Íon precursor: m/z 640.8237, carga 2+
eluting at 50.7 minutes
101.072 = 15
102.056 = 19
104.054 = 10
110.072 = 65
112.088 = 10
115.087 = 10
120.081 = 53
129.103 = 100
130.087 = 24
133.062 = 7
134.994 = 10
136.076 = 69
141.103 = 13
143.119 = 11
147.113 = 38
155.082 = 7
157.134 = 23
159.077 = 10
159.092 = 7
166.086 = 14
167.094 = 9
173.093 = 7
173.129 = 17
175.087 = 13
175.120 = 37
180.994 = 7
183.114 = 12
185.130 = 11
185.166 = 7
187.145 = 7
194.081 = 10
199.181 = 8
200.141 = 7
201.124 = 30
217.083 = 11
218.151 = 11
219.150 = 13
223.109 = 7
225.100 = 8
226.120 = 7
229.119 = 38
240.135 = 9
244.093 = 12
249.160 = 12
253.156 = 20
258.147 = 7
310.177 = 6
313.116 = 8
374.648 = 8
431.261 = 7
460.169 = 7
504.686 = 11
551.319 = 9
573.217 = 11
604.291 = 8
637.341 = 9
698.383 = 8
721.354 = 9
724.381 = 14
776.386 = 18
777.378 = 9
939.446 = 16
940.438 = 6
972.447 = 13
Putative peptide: IDIYSEENVAK
Assignment confidence: confident
Mods: none | Bond coverage: 6 of 10 | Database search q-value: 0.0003 | Order taken from the database: I1-D2, S5-E7, N8-V9
Peak annotations:
y1-H2O 129.103
imm. Y 136.076
y1 147.113
b2 229.119
a2 201.124
y1-NH3 130.087
imm. E 102.056
y7 776.386
y8 939.446
y2 218.151
internal SEEN 460.169
y2-H2O 200.141
y4 431.261

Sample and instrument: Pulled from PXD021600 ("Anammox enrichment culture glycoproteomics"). Species listed for the study: Candidatus Kuenenia stuttgartensis and Candidatus Brocadia sapporoensis. The sample: material: enrichment culture biomass. Enzyme: trypsin. Measured on Q Exactive (HCD).